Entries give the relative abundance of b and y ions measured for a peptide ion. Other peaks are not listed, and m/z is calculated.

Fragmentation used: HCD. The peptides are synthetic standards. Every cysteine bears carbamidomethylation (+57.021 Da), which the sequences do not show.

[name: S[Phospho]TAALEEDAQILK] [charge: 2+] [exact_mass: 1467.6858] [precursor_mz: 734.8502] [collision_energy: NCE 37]
| peak | Ion m/z | relative abundance | Annotation |
| :-: | :-: | :-: | :-: |
| 1 | 147.113 | 480 | y1 |
| 2 | 260.197 | 360 | y2 |
| 3 | 269.053 | 70 | b2 |
| 4 | 340.090 | 200 | b3 |
| 5 | 373.281 | 260 | y3 |
| 6 | 411.128 | 100 | b4 |
| 7 | 501.340 | 190 | y4 |
| 8 | 572.377 | 350 | y5 |
| 9 | 687.404 | 200 | y6 |
| 10 | 816.446 | 559 | y7 |
| 11 | 945.489 | 999 | y8 |
| 12 | 1058.573 | 609 | y9 |
| 13 | 1129.610 | 350 | y10 |
| 14 | 1200.647 | 90 | y11 |
$$$$

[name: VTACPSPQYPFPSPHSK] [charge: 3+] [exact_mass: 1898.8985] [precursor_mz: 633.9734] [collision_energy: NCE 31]
| peak | Ion m/z | relative abundance | Annotation |
| :-: | :-: | :-: | :-: |
| 1 | 147.113 | 161 | y1 |
| 2 | 201.123 | 226 | b2 |
| 3 | 234.145 | 64 | y2 |
| 4 | 326.674 | 64 | y6++ |
| 5 | 371.204 | 64 | y3 |
| 6 | 432.191 | 161 | b4 |
| 7 | 448.735 | 145 | y8++ |
| 8 | 468.257 | 338 | y4 |
| 9 | 530.267 | 48 | y9++ |
| 10 | 555.289 | 48 | y5 |
| 11 | 616.276 | 242 | b6 |
| 12 | 642.822 | 161 | y11++ |
| 13 | 652.341 | 999 | y6 |
| 14 | 686.338 | 64 | y12++ |
| 15 | 734.865 | 161 | y13++ |
| 16 | 799.410 | 258 | y7 |
| 17 | 814.880 | 48 | y14++ |
| 18 | 841.387 | 338 | b8 |
| 19 | 896.462 | 999 | y8 |
| 20 | 1004.451 | 129 | b9 |
| 21 | 1059.526 | 145 | y9 |
$$$$

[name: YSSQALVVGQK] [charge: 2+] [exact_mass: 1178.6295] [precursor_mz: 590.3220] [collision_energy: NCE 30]
| peak | Ion m/z | relative abundance | Annotation |
| :-: | :-: | :-: | :-: |
| 1 | 147.113 | 320 | y1 |
| 2 | 251.103 | 500 | b2 |
| 3 | 275.171 | 30 | y2 |
| 4 | 332.193 | 480 | y3 |
| 5 | 421.758 | 30 | y8++ |
| 6 | 431.261 | 539 | y4 |
| 7 | 465.274 | 90 | y9++ |
| 8 | 466.193 | 30 | b4 |
| 9 | 530.330 | 430 | y5 |
| 10 | 537.230 | 80 | b5 |
| 11 | 643.414 | 569 | y6 |
| 12 | 650.314 | 20 | b6 |
| 13 | 714.451 | 999 | y7 |
| 14 | 749.383 | 30 | b7 |
| 15 | 842.509 | 290 | y8 |
| 16 | 929.541 | 999 | y9 |
| 17 | 1016.573 | 559 | y10 |
$$$$

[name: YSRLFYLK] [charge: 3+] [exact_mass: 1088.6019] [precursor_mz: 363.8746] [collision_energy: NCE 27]
| peak | Ion m/z | relative abundance | Annotation |
| :-: | :-: | :-: | :-: |
| 1 | 147.113 | 260 | y1 |
| 2 | 260.197 | 120 | y2 |
| 3 | 334.182 | 10 | b5++ |
| 4 | 407.204 | 40 | b3 |
| 5 | 420.261 | 50 | y6++ |
| 6 | 423.260 | 90 | y3 |
| 7 | 463.777 | 999 | y7++ |
| 8 | 520.288 | 30 | b4 |
| 9 | 570.329 | 30 | y4 |
| 10 | 667.356 | 300 | b5 |
| 11 | 683.413 | 20 | y5 |
| 12 | 830.420 | 30 | b6 |
$$$$

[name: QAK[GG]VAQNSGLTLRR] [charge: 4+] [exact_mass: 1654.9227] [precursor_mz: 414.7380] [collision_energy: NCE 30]
| peak | Ion m/z | relative abundance | Annotation |
| :-: | :-: | :-: | :-: |
| 1 | 175.119 | 130 | y1 |
| 2 | 200.103 | 70 | b2 |
| 3 | 273.180 | 50 | y4++ |
| 4 | 306.182 | 20 | y8+++ |
| 5 | 306.677 | 20 | b5++ |
| 6 | 329.722 | 50 | y5++ |
| 7 | 358.232 | 220 | y6++ |
| 8 | 401.748 | 500 | y7++ |
| 9 | 442.241 | 50 | b3 |
| 10 | 444.304 | 20 | y3 |
| 11 | 458.770 | 999 | y8++ |
| 12 | 486.283 | 20 | y12+++ |
| 13 | 522.799 | 410 | y9++ |
| 14 | 541.309 | 120 | b4 |
| 15 | 545.352 | 30 | y4 |
| 16 | 558.318 | 440 | y10++ |
| 17 | 607.852 | 180 | y11++ |
| 18 | 612.346 | 20 | b5 |
| 19 | 715.457 | 10 | y6 |
| 20 | 802.489 | 20 | y7 |
$$$$

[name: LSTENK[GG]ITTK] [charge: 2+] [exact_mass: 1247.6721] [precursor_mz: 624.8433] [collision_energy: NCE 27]
| peak | Ion m/z | relative abundance | Annotation |
| :-: | :-: | :-: | :-: |
| 1 | 147.113 | 190 | y1 |
| 2 | 201.123 | 320 | b2 |
| 3 | 248.160 | 230 | y2 |
| 4 | 302.171 | 40 | b3 |
| 5 | 349.208 | 539 | y3 |
| 6 | 431.214 | 50 | b4 |
| 7 | 462.292 | 270 | y4 |
| 8 | 474.261 | 40 | y7++ |
| 9 | 524.785 | 999 | y8++ |
| 10 | 545.257 | 70 | b5 |
| 11 | 568.301 | 899 | y9++ |
| 12 | 704.430 | 230 | y5 |
| 13 | 787.394 | 140 | b6 |
| 14 | 818.473 | 689 | y6 |
| 15 | 900.479 | 140 | b7 |
| 16 | 947.516 | 400 | y7 |
| 17 | 1001.526 | 90 | b8 |
| 18 | 1048.563 | 769 | y8 |
| 19 | 1102.574 | 70 | b9 |
| 20 | 1135.595 | 390 | y9 |
$$$$

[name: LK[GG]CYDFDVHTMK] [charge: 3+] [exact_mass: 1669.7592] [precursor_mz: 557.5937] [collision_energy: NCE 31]
| peak | Ion m/z | relative abundance | Annotation |
| :-: | :-: | :-: | :-: |
| 1 | 147.113 | 609 | y1 |
| 2 | 258.634 | 190 | y4++ |
| 3 | 278.153 | 130 | y2 |
| 4 | 308.168 | 609 | y5++ |
| 5 | 356.229 | 390 | b2 |
| 6 | 365.681 | 120 | y6++ |
| 7 | 379.201 | 509 | y3 |
| 8 | 397.679 | 150 | b5++ |
| 9 | 439.215 | 589 | y7++ |
| 10 | 516.260 | 999 | y4 |
| 11 | 528.726 | 80 | b7++ |
| 12 | 578.261 | 150 | y9++ |
| 13 | 615.328 | 619 | y5 |
| 14 | 646.790 | 150 | b9++ |
| 15 | 658.276 | 709 | y10++ |
| 16 | 679.323 | 160 | b4 |
| 17 | 730.355 | 839 | y6 |
| 18 | 779.345 | 529 | y11++ |
| 19 | 794.350 | 559 | b5 |
| 20 | 877.424 | 539 | y7 |
| 21 | 992.451 | 529 | y8 |
| 22 | 1056.446 | 210 | b7 |
| 23 | 1155.514 | 250 | y9 |
$$$$

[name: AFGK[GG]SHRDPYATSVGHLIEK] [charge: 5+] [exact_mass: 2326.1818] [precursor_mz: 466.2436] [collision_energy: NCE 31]
| peak | Ion m/z | relative abundance | Annotation |
| :-: | :-: | :-: | :-: |
| 1 | 147.113 | 619 | y1 |
| 2 | 219.113 | 300 | b2 |
| 3 | 276.155 | 280 | y2 |
| 4 | 300.160 | 110 | b7+++ |
| 5 | 320.195 | 310 | y5++ |
| 6 | 338.502 | 80 | b8+++ |
| 7 | 348.706 | 440 | y6++ |
| 8 | 389.239 | 400 | y3 |
| 9 | 425.207 | 70 | b10+++ |
| 10 | 438.907 | 160 | y12+++ |
| 11 | 441.756 | 450 | y8++ |
| 12 | 492.280 | 320 | y9++ |
| 13 | 502.324 | 500 | y4 |
| 14 | 507.249 | 270 | b8++ |
| 15 | 518.272 | 50 | b4 |
| 16 | 527.798 | 190 | y10++ |
| 17 | 529.283 | 140 | y14+++ |
| 18 | 544.602 | 70 | b14+++ |
| 19 | 555.776 | 140 | b9++ |
| 20 | 563.609 | 380 | b15+++ |
| 21 | 574.969 | 160 | y15+++ |
| 22 | 603.980 | 400 | y16+++ |
| 23 | 637.307 | 470 | b10++ |
| 24 | 639.382 | 260 | y5 |
| 25 | 657.856 | 400 | y12++ |
| 26 | 672.826 | 220 | b11++ |
| 27 | 684.685 | 120 | b18+++ |
| 28 | 696.404 | 999 | y6 |
| 29 | 703.699 | 90 | y18+++ |
| 30 | 715.370 | 110 | y13++ |
| 31 | 723.350 | 150 | b12++ |
| 32 | 795.472 | 190 | y7 |
| 33 | 816.400 | 100 | b14++ |
| 34 | 882.504 | 270 | y8 |
| 35 | 983.552 | 220 | y9 |
| 36 | 1054.589 | 160 | y10 |
$$$$

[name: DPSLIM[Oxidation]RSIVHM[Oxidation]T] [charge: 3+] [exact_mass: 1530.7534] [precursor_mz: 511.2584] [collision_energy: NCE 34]
| peak | Ion m/z | relative abundance | Annotation |
| :-: | :-: | :-: | :-: |
| 1 | 120.066 | 999 | y1 |
| 2 | 213.087 | 945 | b2 |
| 3 | 267.101 | 918 | y2 |
| 4 | 300.119 | 567 | b3 |
| 5 | 404.160 | 675 | y3 |
| 6 | 503.228 | 216 | y4 |
| 7 | 503.744 | 540 | y8++ |
| 8 | 560.286 | 999 | y9++ |
| 9 | 564.808 | 81 | b10++ |
| 10 | 616.312 | 81 | y5 |
| 11 | 616.828 | 702 | y10++ |
| 12 | 633.337 | 108 | b11++ |
| 13 | 660.344 | 999 | y11++ |
| 14 | 703.344 | 81 | y6 |
| 15 | 708.871 | 54 | y12++ |
| 16 | 1006.481 | 27 | y8 |
| 17 | 1128.608 | 27 | b10 |
$$$$

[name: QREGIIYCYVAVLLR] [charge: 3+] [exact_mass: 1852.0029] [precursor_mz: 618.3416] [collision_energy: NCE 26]
| peak | Ion m/z | relative abundance | Annotation |
| :-: | :-: | :-: | :-: |
| 1 | 175.119 | 60 | y1 |
| 2 | 285.167 | 20 | b2 |
| 3 | 288.203 | 80 | y2 |
| 4 | 292.661 | 10 | b5++ |
| 5 | 335.734 | 20 | y6++ |
| 6 | 349.203 | 30 | b6++ |
| 7 | 401.287 | 180 | y3 |
| 8 | 430.735 | 60 | b7++ |
| 9 | 471.231 | 10 | b4 |
| 10 | 497.281 | 90 | y8++ |
| 11 | 500.355 | 340 | y4 |
| 12 | 510.750 | 150 | b8++ |
| 13 | 571.393 | 999 | y5 |
| 14 | 584.315 | 240 | b5 |
| 15 | 592.282 | 100 | b9++ |
| 16 | 641.816 | 50 | b10++ |
| 17 | 670.461 | 609 | y6 |
| 18 | 677.335 | 40 | b11++ |
| 19 | 697.399 | 450 | b6 |
| 20 | 833.524 | 529 | y7 |
| 21 | 860.462 | 250 | b7 |
| 22 | 993.555 | 260 | y8 |
| 23 | 1020.493 | 140 | b8 |
| 24 | 1156.618 | 100 | y9 |
| 25 | 1183.556 | 110 | b9 |
$$$$

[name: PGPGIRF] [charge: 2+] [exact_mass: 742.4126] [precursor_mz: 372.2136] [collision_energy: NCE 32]
| peak | Ion m/z | relative abundance | Annotation |
| :-: | :-: | :-: | :-: |
| 1 | 155.081 | 250 | b2 |
| 2 | 166.086 | 20 | y1 |
| 3 | 295.176 | 200 | y5++ |
| 4 | 322.187 | 40 | y2 |
| 5 | 435.271 | 40 | y3 |
| 6 | 492.293 | 350 | y4 |
| 7 | 589.346 | 430 | y5 |
| 8 | 646.367 | 999 | y6 |
$$$$

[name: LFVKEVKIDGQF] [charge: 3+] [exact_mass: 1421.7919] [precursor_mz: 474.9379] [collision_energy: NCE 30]
| peak | Ion m/z | relative abundance | Annotation |
| :-: | :-: | :-: | :-: |
| 1 | 166.086 | 999 | y1 |
| 2 | 261.160 | 519 | b2 |
| 3 | 360.228 | 70 | b3 |
| 4 | 422.768 | 20 | b7++ |
| 5 | 479.310 | 60 | b8++ |
| 6 | 488.323 | 20 | b4 |
| 7 | 532.293 | 30 | y9++ |
| 8 | 536.824 | 80 | b9++ |
| 9 | 565.334 | 100 | b10++ |
| 10 | 617.366 | 120 | b5 |
| 11 | 629.364 | 70 | b11++ |
| 12 | 655.361 | 30 | y11++ |
| 13 | 716.434 | 170 | b6 |
| 14 | 844.529 | 50 | b7 |
| 15 | 935.483 | 20 | y8 |
$$$$

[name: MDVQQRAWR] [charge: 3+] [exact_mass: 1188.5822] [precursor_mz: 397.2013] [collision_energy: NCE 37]
| peak | Ion m/z | relative abundance | Annotation |
| :-: | :-: | :-: | :-: |
| 1 | 175.119 | 689 | y1 |
| 2 | 247.075 | 140 | b2 |
| 3 | 294.672 | 50 | y4++ |
| 4 | 358.701 | 110 | y5++ |
| 5 | 361.198 | 230 | y2 |
| 6 | 415.203 | 60 | b7++ |
| 7 | 422.730 | 270 | y6++ |
| 8 | 432.235 | 380 | y3 |
| 9 | 472.265 | 999 | y7++ |
| 10 | 529.778 | 849 | y8++ |
| 11 | 588.336 | 10 | y4 |
| 12 | 716.395 | 30 | y5 |
| 13 | 844.454 | 10 | y6 |
$$$$

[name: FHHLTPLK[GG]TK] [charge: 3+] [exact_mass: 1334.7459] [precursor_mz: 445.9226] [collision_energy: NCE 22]
| peak | Ion m/z | relative abundance | Annotation |
| :-: | :-: | :-: | :-: |
| 1 | 248.160 | 50 | y2 |
| 2 | 268.142 | 20 | b4++ |
| 3 | 285.135 | 40 | b2 |
| 4 | 318.666 | 629 | b5++ |
| 5 | 350.721 | 999 | y5++ |
| 6 | 367.193 | 60 | b6++ |
| 7 | 401.245 | 50 | y6++ |
| 8 | 422.194 | 120 | b3 |
| 9 | 423.735 | 40 | b7++ |
| 10 | 490.298 | 220 | y3 |
| 11 | 526.317 | 30 | y8++ |
| 12 | 535.278 | 90 | b4 |
| 13 | 544.804 | 30 | b8++ |
| 14 | 594.846 | 40 | y9++ |
| 15 | 603.382 | 110 | y4 |
| 16 | 636.325 | 240 | b5 |
| 17 | 700.435 | 699 | y5 |
| 18 | 801.483 | 20 | y6 |
$$$$